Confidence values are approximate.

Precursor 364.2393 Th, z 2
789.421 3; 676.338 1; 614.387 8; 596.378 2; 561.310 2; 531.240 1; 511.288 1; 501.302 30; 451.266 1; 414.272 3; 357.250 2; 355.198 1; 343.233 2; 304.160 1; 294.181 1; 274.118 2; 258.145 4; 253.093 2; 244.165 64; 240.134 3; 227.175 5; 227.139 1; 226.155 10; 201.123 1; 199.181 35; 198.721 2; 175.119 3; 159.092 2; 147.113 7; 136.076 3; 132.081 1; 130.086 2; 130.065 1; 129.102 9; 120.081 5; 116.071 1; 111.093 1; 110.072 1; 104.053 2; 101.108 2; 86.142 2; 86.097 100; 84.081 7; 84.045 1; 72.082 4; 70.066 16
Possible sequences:
* LLSGLPK (confidence 99%)
Modifications: none
Chemical formula: C34H62N8O9
Theoretical neutral mass: 726.4640 Da
Mass error: +0.1 ppm
Bond coverage: 6 of 6
Observed mass: 726.464 Da
Order not fixed by the main ion series: none
Marked peaks:
70.066  immonium P
84.081  immonium K-NH3
86.097  immonium L/I
101.108  immonium K
129.102  y1-H2O
130.086  y1-NH3
147.113  y1
199.181  a2
201.123  LS internal
226.155  y2-H2O
227.139  y2-NH3
227.175  b2
240.134  LSG-H2O internal
244.165  y2
258.145  LSG internal
355.198  SGLP internal
357.250  y3
414.272  y4
501.302  y5
596.378  y6-H2O
614.387  y6

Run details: Sample details: organism: Treponema phagedenis; material: cell pellet. Peptides were generated by digestion with trypsin. The peptides were measured on Q Exactive.